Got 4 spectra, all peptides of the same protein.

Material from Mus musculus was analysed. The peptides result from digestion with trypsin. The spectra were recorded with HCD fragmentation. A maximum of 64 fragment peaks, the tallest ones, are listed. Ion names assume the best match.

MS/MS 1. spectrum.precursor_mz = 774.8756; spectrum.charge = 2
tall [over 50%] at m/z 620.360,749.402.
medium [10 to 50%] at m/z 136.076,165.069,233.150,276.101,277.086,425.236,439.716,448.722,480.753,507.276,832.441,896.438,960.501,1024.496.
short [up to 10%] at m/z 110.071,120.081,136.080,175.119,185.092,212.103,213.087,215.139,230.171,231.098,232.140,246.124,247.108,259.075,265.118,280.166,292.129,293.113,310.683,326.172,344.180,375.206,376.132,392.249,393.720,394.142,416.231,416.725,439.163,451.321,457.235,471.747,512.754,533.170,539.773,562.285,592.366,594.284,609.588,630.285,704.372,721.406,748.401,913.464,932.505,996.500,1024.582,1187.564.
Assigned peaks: y_2 +TL at 233.150 | b_1 +[TMTpro]-S at 392.249 | b_2 +D at 507.276 | b_3 +L at 620.360 | b_4 +E at 749.402 | b_5 +M[Oxidation] at 896.438 | b_6 +Q at 1024.496 | b_7 +Y at 1187.564 | y_2-H2O at 215.139 | y_3-H2O at 344.180 | b_5-CH4SO at 832.441 | b_6-CH4SO at 960.501 | a_3 at 592.366 | a_4 at 721.406 | a_6 at 996.500 | internal ET-H2O at 213.087 | internal ET at 231.098 | internal EM[Oxidation]-H2O at 259.075 | internal YE-CO at 265.118 | internal M[Oxidation]Q at 276.101 | internal EM[Oxidation] at 277.086 | internal QY at 292.129 | internal YE at 293.113 | internal M[Oxidation]QY at 439.163 | imm Y at 136.076
Interpretation: [TMTpro]-SDLEM[Oxidation]QYETL (prob. 0.99)

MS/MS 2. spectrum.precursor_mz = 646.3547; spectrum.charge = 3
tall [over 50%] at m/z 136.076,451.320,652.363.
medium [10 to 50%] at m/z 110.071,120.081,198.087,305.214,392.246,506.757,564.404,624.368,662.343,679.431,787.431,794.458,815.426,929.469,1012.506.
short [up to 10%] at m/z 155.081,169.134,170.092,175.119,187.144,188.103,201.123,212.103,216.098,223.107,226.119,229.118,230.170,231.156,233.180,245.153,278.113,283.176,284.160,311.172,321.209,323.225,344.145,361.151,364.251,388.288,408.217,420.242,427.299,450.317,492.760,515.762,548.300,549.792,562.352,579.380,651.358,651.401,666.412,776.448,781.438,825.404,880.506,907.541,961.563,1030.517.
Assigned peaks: y_1 +K[TMTpro] at 451.320 | y_2 +L at 564.404 | y_3 +D at 679.431 | y_4 +D at 794.458 | y_5 +I at 907.541 | b_1 +[TMTpro]-S at 392.246 | b_3 +PY at 652.363 | b_4 +Y at 815.426 | b_5 +N at 929.469 | b_6 +T at 1030.517 | y_4-H2O at 776.448 | b_6-H2O at 1012.506 | a_1 at 364.251 | a_3 at 624.368 | a_4 at 787.431 | internal NT-CO at 188.103 | internal NT-H2O at 198.087 | internal ID-CO at 201.123 | internal NT at 216.098 | internal ID at 229.118 | internal YN at 278.113 | internal IDD at 344.145 | imm Y at 136.076 | whole tag at 305.214
Interpretation: [TMTpro]-SPYYNTIDDLK[TMTpro] (prob. 0.99)

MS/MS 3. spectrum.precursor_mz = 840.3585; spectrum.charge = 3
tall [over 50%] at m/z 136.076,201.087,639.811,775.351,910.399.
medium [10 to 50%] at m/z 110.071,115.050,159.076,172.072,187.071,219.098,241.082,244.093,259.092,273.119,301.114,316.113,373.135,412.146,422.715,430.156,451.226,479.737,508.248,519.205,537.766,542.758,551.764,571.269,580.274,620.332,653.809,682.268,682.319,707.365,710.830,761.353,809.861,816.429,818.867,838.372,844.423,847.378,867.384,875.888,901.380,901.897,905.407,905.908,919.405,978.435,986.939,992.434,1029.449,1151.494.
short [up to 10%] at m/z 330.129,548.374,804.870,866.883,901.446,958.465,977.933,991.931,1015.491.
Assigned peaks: y_2 +EA at 219.098 | y_6 at 519.205 | y_7 +Y at 682.268 | b_5 at 620.332 | b_6 +S at 707.365 | b_7 +H at 844.423 | b_7^2+ at 422.715 | b_8 +G at 901.446 | b_8^2+ at 451.226 | b_9 +G at 958.465 | b_9^2+ at 479.737 | b_10 +G at 1015.491 | b_10^2+ at 508.248 | b_11^2+ +S at 551.764 | b_12^2+ +G at 580.274 | b_13^2+ +F at 653.809 | b_14^2+ +G at 682.319 | b_15^2+ +G at 710.830 | b_16^2+ +E at 775.351 | b_17^2+ +S at 818.867 | b_18^2+ +G at 847.378 | b_19^2+ +G at 875.888 | b_20^2+ +S at 919.405 | b_22^2+ +YG at 1029.449 | y_2-H2O at 201.087 | y_3-H2O at 330.129 | b_11-H2O^2+ at 542.758 | b_12-H2O^2+ at 571.269 | b_17-H2O^2+ at 809.861 | b_18-H2O^2+ at 838.372 | b_19-H2O^2+ at 866.883 | b_20-H2O^2+ at 910.399 | b_21-H2O^2+ at 991.931 | a_7 at 816.429 | internal GG at 115.050 | internal GE-CO at 159.076 | internal GGG at 172.072 | internal GE at 187.071 | internal EE-H2O at 241.082 | internal GGE at 244.093 | internal EE at 259.092 | internal GGGE at 301.114 | internal GEE at 316.113 | internal GGEE at 373.135 | imm H at 110.071 | imm Y at 136.076 | b_19-H2O^2+ iso1 at 867.384 | b_21-H2O^2+ iso1 at 992.434
Interpretation: [TMTpro]-GGSGGSHGGGSGFGGESGGSYGGGEEA (prob. 0.99)

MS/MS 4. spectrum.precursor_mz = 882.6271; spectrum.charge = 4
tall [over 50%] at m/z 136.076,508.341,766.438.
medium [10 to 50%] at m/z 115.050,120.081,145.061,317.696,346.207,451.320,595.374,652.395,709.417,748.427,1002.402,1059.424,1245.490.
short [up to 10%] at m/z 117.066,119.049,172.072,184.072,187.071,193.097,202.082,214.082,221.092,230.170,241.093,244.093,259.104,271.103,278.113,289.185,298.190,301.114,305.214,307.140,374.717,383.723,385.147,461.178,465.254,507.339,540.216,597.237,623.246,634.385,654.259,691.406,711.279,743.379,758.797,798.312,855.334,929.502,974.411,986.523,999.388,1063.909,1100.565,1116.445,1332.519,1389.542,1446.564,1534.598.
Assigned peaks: y_1 +K[TMTpro] at 451.320 | y_2 +G at 508.341 | y_3 +S at 595.374 | y_3^2+ at 298.190 | y_4 +G at 652.395 | y_5 +G at 709.417 | y_6 +G at 766.438 | y_6^2+ at 383.723 | y_7 +Y at 929.502 | y_7^2+ at 465.254 | y_8 +G at 986.523 | y_10 +GG at 1100.565 | b_2 +GG at 115.050 | b_3 +S at 202.082 | b_4 +G at 259.104 | b_7 +GSH at 540.216 | b_8 +G at 597.237 | b_9 +G at 654.259 | b_10 +G at 711.279 | b_11 +S at 798.312 | b_12 +G at 855.334 | b_13 +F at 1002.402 | b_14 +G at 1059.424 | b_15 +G at 1116.445 | b_16 +E at 1245.490 | b_16^2+ at 623.246 | b_17 +S at 1332.519 | b_18 +G at 1389.542 | b_19 +G at 1446.564 | y_3-H2O^2+ at 289.185 | y_4-H2O at 634.385 | y_4-H2O^2+ at 317.696 | y_5-H2O at 691.406 | y_5-H2O^2+ at 346.207 | y_6-H2O at 748.427 | y_6-H2O^2+ at 374.717 | b_3-H2O at 184.072 | b_4-H2O at 241.093 | b_6-H2O at 385.147 | a_13 at 974.411 | internal GS-CO at 117.066 | internal GS at 145.061 | internal GGG at 172.072 | internal GE at 187.071 | internal YG-CO at 193.097 | internal YG at 221.092 | internal GGE at 244.093 | internal YGG at 278.113 | internal GGGE at 301.114 | imm F at 120.081 | imm Y at 136.076 | whole tag at 305.214
Interpretation: GGSGGSHGGGSGFGGESGGSYGGGEEASGSGGGYGGGSGK[TMTpro] (prob. 0.99)

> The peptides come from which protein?
Keratin, type I cytoskeletal 9 (KRT9, P35527, Homo sapiens).

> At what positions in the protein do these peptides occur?
SPYYNTIDDLK (202-212), SDLEMQYETL (272-281), GGSGGSHGGGSGFGGESGGSYGGGEEA (580-606), GGSGGSHGGGSGFGGESGGSYGGGEEASGSGGGYGGGSGK (580-619).

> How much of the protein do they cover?
The peptides cover 61 of the 623 residues, i.e. 10%.